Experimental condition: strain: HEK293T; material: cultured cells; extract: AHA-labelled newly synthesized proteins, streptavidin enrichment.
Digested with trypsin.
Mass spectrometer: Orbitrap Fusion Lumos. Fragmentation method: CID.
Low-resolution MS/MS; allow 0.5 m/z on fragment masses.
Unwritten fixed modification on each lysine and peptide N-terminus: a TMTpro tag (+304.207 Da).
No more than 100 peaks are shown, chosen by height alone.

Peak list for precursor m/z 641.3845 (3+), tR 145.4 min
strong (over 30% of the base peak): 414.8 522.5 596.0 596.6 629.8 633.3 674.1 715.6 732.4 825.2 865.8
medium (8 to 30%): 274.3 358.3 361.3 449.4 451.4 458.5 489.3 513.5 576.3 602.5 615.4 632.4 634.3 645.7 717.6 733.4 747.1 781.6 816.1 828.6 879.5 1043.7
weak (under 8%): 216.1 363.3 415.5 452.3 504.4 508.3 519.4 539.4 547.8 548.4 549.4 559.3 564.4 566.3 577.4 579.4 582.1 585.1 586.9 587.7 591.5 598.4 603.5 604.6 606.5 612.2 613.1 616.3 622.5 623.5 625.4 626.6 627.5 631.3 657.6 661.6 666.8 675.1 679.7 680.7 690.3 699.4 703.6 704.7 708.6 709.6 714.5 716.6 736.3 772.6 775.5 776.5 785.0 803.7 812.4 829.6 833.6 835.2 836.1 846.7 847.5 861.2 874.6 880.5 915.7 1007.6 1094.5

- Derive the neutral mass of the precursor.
  Neutral mass = 3 × (m/z − 1.00728) = 1921.132 Da.

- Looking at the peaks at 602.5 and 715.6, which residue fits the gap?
  Subtraction gives 113.1, which matches the residue mass of leucine or isoleucine (L/I) (113.1).

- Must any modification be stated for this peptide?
  No, nothing to report.

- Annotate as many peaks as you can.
  274.3: y2
361.3: y3
576.3: y5
633.3: y6
732.4: y7
879.5: y8
1007.6: y9
504.4: y9(2+)
1094.5: y10
602.5: b3
715.6: b4
828.6: b5
414.8: b5(2+)
915.7: b6
458.5: b6(2+)
1043.7: b7
522.5: b7(2+)
596.0: b8(2+)
645.7: b9(2+)
674.1: b10(2+)
781.6: b12(2+)
825.2: b13(2+)
559.3: y5-NH3
615.4: y6-H2O
513.5: b7-H2O(2+)
816.1: b13-H2O(2+)
865.8: b14-H2O(2+)
489.3: y4 or b2
717.6: y13(2+) or b11(2+)
577.4: y5 M+1
603.5: b3 M+1
634.3: y6 M+1
716.6: b4 M+1
733.4: y7 M+1
829.6: b5 M+1
880.5: y8 M+1

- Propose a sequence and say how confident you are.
  - LALLLSQFVGSQSVR | 99%

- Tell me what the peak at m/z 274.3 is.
  Peak m/z 274.3 -> y2: the last 2 residues (VR), charge 1+.